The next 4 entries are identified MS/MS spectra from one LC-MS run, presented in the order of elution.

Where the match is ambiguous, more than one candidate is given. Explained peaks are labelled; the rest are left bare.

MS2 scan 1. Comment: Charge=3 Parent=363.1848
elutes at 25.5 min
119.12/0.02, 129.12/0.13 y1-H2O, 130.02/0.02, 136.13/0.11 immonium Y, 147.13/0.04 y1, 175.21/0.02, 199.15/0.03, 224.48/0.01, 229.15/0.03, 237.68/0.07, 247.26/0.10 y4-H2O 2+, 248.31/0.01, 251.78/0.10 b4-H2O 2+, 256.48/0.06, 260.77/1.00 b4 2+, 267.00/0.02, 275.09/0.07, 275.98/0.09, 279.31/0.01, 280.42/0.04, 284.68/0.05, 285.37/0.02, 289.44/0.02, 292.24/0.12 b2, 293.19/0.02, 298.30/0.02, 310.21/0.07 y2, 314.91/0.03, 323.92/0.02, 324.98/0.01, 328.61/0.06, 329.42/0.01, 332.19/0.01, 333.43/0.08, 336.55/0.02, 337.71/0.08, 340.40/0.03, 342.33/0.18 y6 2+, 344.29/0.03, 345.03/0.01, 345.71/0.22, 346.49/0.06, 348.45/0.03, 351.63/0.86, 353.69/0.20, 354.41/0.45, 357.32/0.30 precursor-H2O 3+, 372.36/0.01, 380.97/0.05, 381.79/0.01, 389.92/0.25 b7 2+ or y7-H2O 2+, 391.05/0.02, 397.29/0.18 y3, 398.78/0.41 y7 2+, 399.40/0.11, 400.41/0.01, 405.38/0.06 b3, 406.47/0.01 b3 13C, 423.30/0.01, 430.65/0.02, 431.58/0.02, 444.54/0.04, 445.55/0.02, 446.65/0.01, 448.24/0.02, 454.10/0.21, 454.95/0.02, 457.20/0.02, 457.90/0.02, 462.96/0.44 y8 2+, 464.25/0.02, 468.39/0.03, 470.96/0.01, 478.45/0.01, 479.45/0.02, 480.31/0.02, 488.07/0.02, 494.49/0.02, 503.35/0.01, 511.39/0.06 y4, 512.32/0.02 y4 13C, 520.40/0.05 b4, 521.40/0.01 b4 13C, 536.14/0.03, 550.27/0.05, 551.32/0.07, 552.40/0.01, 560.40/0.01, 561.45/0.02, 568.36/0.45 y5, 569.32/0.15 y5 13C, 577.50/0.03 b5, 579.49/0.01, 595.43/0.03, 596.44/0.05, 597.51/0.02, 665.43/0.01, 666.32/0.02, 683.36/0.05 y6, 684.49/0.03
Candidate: YKIN[+0.9840]GNSYK
Confidence: 99%
Precursor error: -1.8 ppm

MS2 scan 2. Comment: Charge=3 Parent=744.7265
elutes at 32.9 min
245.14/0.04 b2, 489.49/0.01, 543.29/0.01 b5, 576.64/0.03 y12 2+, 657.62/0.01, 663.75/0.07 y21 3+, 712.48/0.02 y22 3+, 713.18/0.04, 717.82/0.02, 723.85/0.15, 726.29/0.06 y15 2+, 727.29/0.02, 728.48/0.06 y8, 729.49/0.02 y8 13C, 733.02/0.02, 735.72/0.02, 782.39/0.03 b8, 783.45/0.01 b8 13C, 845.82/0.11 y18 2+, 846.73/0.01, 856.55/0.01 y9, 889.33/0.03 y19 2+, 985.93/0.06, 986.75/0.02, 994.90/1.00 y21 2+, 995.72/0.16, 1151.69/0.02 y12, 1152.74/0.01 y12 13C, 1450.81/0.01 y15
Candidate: PM[+15.9949]PNSPAAPTTPVVKPAAPSTGK
Confidence: 90%
Precursor error: -1.9 ppm

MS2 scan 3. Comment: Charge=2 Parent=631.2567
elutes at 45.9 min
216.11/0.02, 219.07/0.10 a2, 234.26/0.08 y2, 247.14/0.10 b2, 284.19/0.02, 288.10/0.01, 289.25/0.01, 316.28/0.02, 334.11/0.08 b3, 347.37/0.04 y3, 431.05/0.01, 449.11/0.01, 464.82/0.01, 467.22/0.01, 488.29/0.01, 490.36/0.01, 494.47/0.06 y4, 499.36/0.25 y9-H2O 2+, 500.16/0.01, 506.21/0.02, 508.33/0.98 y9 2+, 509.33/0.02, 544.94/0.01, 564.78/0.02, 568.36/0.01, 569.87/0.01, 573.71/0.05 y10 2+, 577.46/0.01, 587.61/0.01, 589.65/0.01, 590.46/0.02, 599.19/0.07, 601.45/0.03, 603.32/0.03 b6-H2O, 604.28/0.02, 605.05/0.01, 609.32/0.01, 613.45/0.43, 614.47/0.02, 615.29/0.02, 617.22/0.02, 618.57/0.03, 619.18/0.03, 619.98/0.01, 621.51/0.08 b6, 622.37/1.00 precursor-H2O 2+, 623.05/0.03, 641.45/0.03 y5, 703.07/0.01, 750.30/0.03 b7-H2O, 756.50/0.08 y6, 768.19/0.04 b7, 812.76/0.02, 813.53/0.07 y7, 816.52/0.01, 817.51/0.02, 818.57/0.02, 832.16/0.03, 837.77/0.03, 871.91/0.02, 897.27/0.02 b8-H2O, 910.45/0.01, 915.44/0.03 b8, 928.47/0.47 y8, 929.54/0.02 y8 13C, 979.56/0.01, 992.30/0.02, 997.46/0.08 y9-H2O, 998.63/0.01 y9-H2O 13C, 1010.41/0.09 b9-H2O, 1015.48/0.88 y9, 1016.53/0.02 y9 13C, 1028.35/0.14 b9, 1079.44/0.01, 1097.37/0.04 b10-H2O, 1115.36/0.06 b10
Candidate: DMSN[+0.9840]GDM[+15.9949]FLSK
Confidence: 99%
Precursor error: -1.1 ppm | Organism: Bacteroides thetaiotaomicron

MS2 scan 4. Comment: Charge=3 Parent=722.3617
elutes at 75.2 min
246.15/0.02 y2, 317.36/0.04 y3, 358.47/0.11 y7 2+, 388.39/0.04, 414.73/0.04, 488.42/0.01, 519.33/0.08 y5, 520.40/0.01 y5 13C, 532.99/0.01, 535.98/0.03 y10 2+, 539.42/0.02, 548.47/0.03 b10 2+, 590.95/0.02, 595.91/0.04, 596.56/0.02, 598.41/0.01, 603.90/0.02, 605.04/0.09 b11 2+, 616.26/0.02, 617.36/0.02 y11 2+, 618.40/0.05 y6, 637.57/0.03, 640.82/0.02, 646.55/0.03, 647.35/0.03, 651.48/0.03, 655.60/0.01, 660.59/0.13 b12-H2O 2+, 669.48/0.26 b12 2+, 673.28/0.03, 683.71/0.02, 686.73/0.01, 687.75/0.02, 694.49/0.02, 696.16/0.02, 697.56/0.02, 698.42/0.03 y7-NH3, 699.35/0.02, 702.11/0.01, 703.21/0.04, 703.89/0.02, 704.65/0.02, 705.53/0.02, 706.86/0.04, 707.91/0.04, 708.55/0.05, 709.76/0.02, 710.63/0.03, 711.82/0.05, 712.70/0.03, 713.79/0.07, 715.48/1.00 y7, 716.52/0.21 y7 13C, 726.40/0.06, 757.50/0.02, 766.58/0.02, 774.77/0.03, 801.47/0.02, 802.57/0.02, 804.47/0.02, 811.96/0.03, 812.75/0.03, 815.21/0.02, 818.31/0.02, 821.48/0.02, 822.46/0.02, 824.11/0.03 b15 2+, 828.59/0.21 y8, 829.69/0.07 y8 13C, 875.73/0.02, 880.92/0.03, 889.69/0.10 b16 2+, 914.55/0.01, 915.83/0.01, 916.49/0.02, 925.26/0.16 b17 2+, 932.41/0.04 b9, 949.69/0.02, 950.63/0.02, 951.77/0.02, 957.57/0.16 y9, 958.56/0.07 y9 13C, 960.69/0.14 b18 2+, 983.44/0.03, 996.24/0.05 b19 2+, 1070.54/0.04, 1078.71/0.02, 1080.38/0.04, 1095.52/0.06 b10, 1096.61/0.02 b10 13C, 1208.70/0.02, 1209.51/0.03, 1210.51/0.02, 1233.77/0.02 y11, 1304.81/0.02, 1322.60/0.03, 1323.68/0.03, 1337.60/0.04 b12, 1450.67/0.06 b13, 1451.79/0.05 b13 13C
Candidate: KDGN[+0.9840]SINAMYLELPVMAAAR
Confidence: 90%
Precursor error: -1.1 ppm

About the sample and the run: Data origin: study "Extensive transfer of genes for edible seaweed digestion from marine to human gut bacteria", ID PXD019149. Sample organism: Bacteroides thetaiotaomicron. Sample conditions: strain: 3731. Cleaved with trypsin. Fragmentation by CID; spectra measured on LTQ Orbitrap Classic. Fragment tolerance: 0.5 m/z.